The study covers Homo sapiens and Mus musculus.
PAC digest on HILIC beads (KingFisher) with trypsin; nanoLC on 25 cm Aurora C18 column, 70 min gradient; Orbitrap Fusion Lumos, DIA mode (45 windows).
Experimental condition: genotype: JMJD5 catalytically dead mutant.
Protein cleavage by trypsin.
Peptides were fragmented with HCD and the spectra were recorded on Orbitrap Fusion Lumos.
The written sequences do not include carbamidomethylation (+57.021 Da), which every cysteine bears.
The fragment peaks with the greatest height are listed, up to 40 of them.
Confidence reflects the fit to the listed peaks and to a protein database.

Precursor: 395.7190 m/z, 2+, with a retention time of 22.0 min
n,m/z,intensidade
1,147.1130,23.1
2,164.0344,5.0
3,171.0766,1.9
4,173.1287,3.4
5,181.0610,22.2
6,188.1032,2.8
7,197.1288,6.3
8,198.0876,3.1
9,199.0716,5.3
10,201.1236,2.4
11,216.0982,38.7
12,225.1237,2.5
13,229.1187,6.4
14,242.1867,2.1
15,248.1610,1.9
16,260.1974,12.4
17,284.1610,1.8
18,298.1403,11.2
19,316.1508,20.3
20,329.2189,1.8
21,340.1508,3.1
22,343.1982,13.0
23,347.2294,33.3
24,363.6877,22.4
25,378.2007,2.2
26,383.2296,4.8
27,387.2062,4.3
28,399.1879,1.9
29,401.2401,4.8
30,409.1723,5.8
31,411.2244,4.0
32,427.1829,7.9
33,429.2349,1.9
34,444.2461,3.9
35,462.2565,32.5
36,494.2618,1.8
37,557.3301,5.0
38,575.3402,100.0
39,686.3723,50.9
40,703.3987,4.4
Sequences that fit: {"SQLDSLK": "confident"}
PTMs: none | Molecular formula: C33H59N9O13 | Precursor mass error: +0.3 ppm | Share of listed intensity explained: 81% | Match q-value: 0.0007 | Species: Homo sapiens | Stretches of unproven order: none
Peak annotations: y(5) = 575.3402, y(6)-NH3 = 686.3723, b(2) = 216.0982, y(3) = 347.2294, y(4) = 462.2565, y(1) = 147.1130, int. LDS = 316.1508, y(6)-H2O++ = 343.1982, y(2) = 260.1974, int. LDS-H2O = 298.1403, b(4)-NH3 = 427.1829, int. LD = 229.1187, b(2)-NH3 = 199.0716, y(5)-H2O = 557.3301, y(6) = 703.3987, p-NH3++ = 387.2062, y(4)-H2O = 444.2461, int. SL-CO = 173.1287, b(2)-H2O = 198.0876, a(2) = 188.1032, int. SL = 201.1236, y(2)-H2O = 242.1867, int. LDSL = 429.2349, y(3)-H2O = 329.2189